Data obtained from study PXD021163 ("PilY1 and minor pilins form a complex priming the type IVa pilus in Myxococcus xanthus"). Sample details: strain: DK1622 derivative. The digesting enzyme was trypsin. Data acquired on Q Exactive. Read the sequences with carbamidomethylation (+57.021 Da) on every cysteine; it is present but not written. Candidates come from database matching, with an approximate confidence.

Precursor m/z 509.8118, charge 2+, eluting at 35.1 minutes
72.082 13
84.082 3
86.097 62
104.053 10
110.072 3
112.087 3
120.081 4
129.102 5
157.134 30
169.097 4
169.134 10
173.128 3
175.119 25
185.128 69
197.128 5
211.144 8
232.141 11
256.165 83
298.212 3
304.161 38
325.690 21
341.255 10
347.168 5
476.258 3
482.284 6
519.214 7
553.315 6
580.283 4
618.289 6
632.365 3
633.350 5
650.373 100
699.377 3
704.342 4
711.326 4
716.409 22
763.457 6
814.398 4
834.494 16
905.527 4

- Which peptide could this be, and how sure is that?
  LAALPAGIHR
Match confidence: 99%
Alternatives: -

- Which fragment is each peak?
  m/z 86.097: imm L/I
m/z 110.072: imm H
m/z 112.087: imm R-NH3
m/z 157.134: a2
m/z 169.097: int PA
m/z 175.119: y1
m/z 185.128: b2
m/z 211.144: int LP
m/z 256.165: b3
m/z 325.690: y6^2
m/z 476.258: int PAGIH
m/z 482.284: y4
m/z 553.315: y5
m/z 633.350: y6-NH3
m/z 650.373: y6
m/z 763.457: y7
m/z 834.494: y8
m/z 905.527: y9
Likely also present: GHGISQMPVVGDDGR/3 at m/z 508.91, with y2 232.141, y3 347.168, y5 519.214, b6 580.283, y6 618.289, b7 711.326